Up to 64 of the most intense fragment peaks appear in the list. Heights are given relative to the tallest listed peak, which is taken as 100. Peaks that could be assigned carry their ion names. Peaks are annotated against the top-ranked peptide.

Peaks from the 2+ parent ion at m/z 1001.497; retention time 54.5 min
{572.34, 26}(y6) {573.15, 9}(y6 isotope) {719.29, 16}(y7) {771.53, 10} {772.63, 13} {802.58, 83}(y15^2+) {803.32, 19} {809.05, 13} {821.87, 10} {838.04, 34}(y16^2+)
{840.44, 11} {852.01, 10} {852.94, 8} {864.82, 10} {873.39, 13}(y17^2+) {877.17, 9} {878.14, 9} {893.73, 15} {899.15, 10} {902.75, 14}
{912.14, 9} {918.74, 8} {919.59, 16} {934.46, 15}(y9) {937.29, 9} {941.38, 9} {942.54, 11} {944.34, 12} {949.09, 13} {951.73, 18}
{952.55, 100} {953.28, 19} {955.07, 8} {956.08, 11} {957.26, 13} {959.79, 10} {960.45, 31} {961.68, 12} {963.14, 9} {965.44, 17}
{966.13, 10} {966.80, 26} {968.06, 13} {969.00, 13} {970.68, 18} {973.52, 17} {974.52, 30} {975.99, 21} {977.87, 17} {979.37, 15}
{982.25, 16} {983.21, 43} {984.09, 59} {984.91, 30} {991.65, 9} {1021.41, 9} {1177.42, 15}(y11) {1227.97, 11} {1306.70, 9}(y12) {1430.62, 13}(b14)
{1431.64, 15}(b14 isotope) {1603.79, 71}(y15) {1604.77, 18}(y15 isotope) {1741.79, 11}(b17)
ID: GQAAAPSIEDQSQFPTLGGK (0.90)
Modified residues: none; Elemental formula: C86H136N24O31; Calculated monoisotopic mass: 2000.9803 Da; Explained intensity: 29%; Cleavages seen: 9 of 19; Residues the ladder does not order: G1-A3, P6-I8, D10-Q11, S12-Q13, P15-L17, G18-K20

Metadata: Protease used: trypsin. Fragmentation type: CID. Low-resolution MS/MS; allow 0.5 m/z on fragment masses.